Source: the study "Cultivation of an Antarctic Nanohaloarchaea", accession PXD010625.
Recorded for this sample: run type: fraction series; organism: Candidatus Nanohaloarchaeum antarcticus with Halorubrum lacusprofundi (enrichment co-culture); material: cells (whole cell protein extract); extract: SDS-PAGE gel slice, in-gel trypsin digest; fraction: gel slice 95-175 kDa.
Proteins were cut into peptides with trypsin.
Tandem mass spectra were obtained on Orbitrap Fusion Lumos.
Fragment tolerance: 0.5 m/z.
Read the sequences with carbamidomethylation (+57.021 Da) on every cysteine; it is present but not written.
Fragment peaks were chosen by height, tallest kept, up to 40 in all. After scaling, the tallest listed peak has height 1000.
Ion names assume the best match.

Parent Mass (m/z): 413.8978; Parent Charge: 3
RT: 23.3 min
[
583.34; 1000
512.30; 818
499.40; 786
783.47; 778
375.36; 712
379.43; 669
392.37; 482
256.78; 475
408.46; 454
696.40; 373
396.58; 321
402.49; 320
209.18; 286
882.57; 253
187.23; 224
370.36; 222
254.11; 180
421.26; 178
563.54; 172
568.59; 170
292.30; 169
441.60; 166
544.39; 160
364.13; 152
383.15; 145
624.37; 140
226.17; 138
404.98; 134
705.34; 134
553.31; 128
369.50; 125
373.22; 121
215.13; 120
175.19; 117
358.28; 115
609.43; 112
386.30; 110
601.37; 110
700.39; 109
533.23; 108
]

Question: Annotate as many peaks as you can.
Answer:
mz,ion
175.19,y1+
215.13,a2+
226.17,b2-NH3+
256.78,y4++
292.30,y5++
358.28,b3+
375.36,y3+
392.37,y7++
499.40,y9++
512.30,y4+
533.23,b10++
544.39,b5+
563.54,y10++
583.34,y5+
696.40,y6+
783.47,y7+
882.57,y8+

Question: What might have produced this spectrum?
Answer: NKDVSLAHSLR
Certainty: 99%